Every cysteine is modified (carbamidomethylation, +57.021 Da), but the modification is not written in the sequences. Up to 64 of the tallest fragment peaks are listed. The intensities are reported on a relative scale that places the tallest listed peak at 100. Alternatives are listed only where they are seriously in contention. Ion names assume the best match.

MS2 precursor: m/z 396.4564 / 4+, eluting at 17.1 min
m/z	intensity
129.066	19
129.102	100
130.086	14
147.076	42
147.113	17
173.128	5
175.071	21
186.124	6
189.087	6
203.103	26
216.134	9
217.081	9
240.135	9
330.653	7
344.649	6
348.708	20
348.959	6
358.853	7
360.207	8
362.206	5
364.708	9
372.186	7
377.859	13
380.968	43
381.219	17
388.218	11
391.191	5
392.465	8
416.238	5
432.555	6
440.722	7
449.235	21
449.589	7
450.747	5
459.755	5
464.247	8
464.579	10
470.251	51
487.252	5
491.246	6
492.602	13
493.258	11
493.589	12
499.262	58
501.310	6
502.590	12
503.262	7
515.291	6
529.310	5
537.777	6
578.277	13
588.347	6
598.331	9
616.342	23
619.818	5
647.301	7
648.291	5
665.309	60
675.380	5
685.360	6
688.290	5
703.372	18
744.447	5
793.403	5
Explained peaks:
  147.113 y1
  362.206 y3
  449.235 y4
  578.277 y5
  665.309 y6
  793.403 y7
  440.722 y8^2
  491.246 y9^2
  432.555 y12^3
  470.251 y13^3
  499.262 y14^3
  175.071 b2
  515.291 b5
  703.372 b7
  459.755 b9^2
  129.102 y1-H2O
  130.086 y1-NH3
  647.301 y6-H2O
  685.360 b7-H2O
  450.747 b9-H2O^2
  147.076 a2
  675.380 a7
  189.087 int. ST
  216.134 int. SK
  217.081 int. SE
Peptide: SSLRASTSKSESSQK
Confidence: near certain, 99%
Formula: C62H111N21O27
Theoretical neutral mass: 1581.7958 Da
Precursor mass error: +0.4 ppm
Matched intensity: 56%
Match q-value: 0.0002
Protein match: Small ribosomal subunit protein eS6 (RPS6, P62753)
Precursor neutral mass: 1581.796 Da
Order not fixed by the main ion series: R4-A5, S13-Q14

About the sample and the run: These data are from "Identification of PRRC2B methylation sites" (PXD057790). Species sampled: Homo sapiens. Protease: chymotrypsin. The spectra come from Q Exactive, and fragmentation was by HCD.